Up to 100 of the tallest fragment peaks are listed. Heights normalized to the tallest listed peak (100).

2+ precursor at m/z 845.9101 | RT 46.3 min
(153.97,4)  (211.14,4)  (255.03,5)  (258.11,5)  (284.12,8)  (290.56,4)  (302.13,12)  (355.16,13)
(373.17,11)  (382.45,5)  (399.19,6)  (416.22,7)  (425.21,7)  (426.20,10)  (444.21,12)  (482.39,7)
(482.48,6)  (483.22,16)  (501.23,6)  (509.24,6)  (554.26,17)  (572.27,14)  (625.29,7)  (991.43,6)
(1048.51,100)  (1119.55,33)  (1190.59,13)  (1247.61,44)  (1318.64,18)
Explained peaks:
mz,ion
1048.51,y10
1119.55,y11 +A
1190.59,y12 +A
1247.61,y13 +G
1318.64,y14 +A
302.13,b3 +ETA
373.17,b4 +A
444.21,b5 +A
501.23,b6 +G
572.27,b7 +A
284.12,b3-H2O
355.16,b4-H2O
426.20,b5-H2O
483.22,b6-H2O
554.26,b7-H2O
625.29,b8-H2O
399.19,internal-APET
Proposed sequence: ETAAAGAAPETTAETTAK
Reliability: fairly confident
Theoretical neutral mass: 1689.8057 Da | Explained intensity: 84% | Residues whose order the peaks leave open: E1-A3, P9-K18

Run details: enzyme=trypsin. Spectrometer: Orbitrap Fusion.